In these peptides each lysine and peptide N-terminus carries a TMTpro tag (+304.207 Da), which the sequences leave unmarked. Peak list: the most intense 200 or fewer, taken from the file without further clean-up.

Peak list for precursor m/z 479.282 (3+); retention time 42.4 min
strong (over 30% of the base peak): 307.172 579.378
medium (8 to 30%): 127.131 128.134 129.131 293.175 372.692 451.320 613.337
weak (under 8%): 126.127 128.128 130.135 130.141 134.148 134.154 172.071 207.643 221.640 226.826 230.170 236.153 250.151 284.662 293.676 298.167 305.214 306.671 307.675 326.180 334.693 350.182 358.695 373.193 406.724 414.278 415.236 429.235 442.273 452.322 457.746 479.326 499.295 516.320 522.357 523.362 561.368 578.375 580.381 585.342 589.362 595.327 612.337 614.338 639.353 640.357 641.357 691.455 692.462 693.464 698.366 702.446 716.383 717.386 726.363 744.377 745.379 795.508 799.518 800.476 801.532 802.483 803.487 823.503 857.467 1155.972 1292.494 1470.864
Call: HGNMLGAK, 99%
Calculated monoisotopic mass: 1434.8262 Da | Share of listed intensity explained: 79% | Order not shown by the fragments: none
Peaks accounted for: 451.32 is y1; 522.36 is y2; 579.38 is y3; 692.46 is y4; 823.50 is y5; 442.27 is b1; 221.64 is b1++; 499.30 is b2; 250.15 is b2++; 613.34 is b3; 307.17 is b3++; 744.38 is b4; 372.69 is b4++; 857.47 is b5; 429.24 is b5++; 457.75 is b6++; 561.37 is y3-H2O; 595.33 is b3-H2O; 298.17 is b3-H2O++; 726.36 is b4-H2O; 414.28 is a1; 585.34 is a3; 716.38 is a4; 172.07 is int GN; 305.21 is tag ion; 126.13 is reporter; 127.13 is reporter; 128.13 is reporter; 128.13 is reporter; 129.13 is reporter; 130.14 is reporter; 130.14 is reporter; 134.15 is reporter; 134.15 is reporter; 307.68 is b3++ isotope; 373.19 is b4++ isotope; 452.32 is y1 isotope; 523.36 is y2 isotope; 580.38 is y3 isotope; 614.34 is b3 isotope; 693.46 is y4 isotope; 717.39 is a4 isotope; 745.38 is b4 isotope

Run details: The digest was prepared with trypsin. Run on Orbitrap Fusion Lumos.